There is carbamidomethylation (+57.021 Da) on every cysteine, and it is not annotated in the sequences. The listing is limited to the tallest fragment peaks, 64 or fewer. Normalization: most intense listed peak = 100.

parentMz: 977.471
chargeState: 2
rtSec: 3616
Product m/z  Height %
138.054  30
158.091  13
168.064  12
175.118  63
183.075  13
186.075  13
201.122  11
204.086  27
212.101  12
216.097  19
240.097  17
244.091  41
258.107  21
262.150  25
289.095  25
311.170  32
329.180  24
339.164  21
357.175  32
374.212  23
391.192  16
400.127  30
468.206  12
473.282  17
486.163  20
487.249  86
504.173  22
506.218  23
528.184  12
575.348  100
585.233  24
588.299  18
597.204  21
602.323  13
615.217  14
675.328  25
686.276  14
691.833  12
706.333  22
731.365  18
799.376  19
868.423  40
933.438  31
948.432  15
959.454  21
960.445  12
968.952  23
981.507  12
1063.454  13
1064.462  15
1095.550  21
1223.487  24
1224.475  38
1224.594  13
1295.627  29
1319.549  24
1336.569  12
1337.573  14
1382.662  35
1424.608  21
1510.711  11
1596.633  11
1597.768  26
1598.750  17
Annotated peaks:
175.118  y1
374.212  y3
473.282  y4
602.323  y5
731.365  y6
868.423  y7
981.507  y8
1095.550  y9
1224.594  y10
1295.627  y11
1382.662  y12
691.833  y12²⁺
1510.711  y13
799.376  y14²⁺
244.091  b2
357.175  b3
158.091  y1-NH3
339.164  b3-H2O
216.097  a2
329.180  a3
968.952  precursor-NH3²⁺
Interpretation: NELSQSAENLHEEVAQR (0.99)
Modifications: none | Molecular formula: C79H128N26O32 | Monoisotopic mass: 1952.9188 Da | Explained intensity: 33% | Bonds covered: 14 of 16 | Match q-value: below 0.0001 | Source protein: Ribosome binding protein 1a (RRBP1, A0A671YV38) | Position in protein: 974-990 | Neutral mass: 1952.927 Da | Residues whose order the peaks leave open: N1-E2, A15-Q16

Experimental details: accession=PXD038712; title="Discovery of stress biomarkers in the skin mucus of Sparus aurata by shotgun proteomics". The origin of the sample is Sparus aurata. The sample: material: skin mucus; treatment: hypoxia. Proteins were digested with trypsin. Measured on Q Exactive.